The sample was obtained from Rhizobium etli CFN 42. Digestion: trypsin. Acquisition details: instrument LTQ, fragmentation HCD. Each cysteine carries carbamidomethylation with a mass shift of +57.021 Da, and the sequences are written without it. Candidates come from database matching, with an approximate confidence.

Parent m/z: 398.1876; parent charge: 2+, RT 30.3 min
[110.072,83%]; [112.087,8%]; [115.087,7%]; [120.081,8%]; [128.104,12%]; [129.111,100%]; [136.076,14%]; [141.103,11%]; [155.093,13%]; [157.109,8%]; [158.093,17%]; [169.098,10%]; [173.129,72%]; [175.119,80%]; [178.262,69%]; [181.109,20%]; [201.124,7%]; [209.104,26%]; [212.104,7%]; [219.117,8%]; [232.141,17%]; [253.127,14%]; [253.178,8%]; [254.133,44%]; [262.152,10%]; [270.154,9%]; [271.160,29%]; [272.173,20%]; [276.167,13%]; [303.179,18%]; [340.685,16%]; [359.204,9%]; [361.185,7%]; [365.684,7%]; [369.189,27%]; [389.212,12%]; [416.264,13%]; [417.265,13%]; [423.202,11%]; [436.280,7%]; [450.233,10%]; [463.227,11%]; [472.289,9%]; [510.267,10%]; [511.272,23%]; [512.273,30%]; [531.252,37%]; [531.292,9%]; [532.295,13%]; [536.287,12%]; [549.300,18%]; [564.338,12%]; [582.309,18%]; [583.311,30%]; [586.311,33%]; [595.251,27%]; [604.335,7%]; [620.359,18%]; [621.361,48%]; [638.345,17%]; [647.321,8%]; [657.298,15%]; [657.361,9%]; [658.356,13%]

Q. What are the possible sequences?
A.
1. SLSM(ox)EGR, fairly confident

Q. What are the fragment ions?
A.
175.119 y1
232.141 y2
361.185 y3
595.251 y5
201.124 b2
157.109 y1-H2O
158.093 y1-NH3
531.252 y5-CH4SO
173.129 a2
112.087 Imm-R-NH3